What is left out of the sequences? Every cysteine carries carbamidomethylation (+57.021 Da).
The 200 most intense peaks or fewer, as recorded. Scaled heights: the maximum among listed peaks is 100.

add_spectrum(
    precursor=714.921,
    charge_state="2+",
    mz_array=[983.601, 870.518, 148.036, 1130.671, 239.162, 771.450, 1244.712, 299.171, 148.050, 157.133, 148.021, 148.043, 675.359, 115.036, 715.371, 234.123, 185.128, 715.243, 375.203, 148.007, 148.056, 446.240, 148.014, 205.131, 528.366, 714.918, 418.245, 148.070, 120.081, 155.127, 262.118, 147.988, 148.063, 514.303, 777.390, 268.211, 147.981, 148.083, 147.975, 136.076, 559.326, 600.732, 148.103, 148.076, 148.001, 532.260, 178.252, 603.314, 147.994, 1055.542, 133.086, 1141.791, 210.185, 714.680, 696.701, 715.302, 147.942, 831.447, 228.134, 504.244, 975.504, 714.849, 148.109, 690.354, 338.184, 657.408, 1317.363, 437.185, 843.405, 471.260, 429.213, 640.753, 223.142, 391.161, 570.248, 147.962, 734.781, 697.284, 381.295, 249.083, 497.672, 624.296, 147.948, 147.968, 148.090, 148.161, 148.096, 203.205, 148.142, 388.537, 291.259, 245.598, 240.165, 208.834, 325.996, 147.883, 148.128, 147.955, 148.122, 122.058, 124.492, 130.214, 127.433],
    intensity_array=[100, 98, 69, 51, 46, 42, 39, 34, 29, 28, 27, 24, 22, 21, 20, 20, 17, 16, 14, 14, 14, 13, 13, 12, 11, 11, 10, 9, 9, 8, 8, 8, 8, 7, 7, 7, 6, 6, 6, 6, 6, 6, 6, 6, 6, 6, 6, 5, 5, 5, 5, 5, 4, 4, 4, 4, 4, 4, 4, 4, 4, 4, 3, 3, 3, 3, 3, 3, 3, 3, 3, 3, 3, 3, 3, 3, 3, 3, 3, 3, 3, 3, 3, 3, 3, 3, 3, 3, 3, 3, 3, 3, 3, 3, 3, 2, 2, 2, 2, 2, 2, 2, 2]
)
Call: ALNFLVNEFLLK[+8.0142]
Reliability: high, 99%
Modifications: a heavy SILAC label on K12
Calculated mass: 1427.8268 Da
Observed mass: 1427.827 Da
Residues whose order the peaks leave open: A1-L2
Explained peaks: 120.081 is imm. F, 155.127 is y1, 157.133 is a2, 185.128 is b2, 228.134 is internal-LN, 234.123 is internal-NF-CO, 262.118 is internal-NF, 268.211 is y2, 299.171 is b3, 375.203 is internal-LNF, 381.295 is y3, 391.161 is internal-NEF, 418.245 is a4, 429.213 is b4-NH3, 446.240 is b4, 504.244 is internal-NEFL, 528.366 is y4, 559.326 is b5, 657.408 is y5, 714.918 is precursor²⁺, 771.450 is y6, 870.518 is y7, 983.601 is y8, 1130.671 is y9, 1244.712 is y10

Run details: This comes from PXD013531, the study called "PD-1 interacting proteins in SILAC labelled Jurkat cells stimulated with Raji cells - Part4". This sample is of Homo sapiens origin. Proteins were cut into peptides with trypsin. Acquisition instrument: Orbitrap Fusion Lumos. Where isotope peaks gave a fragment's charge, it was converted to its singly charged m/z.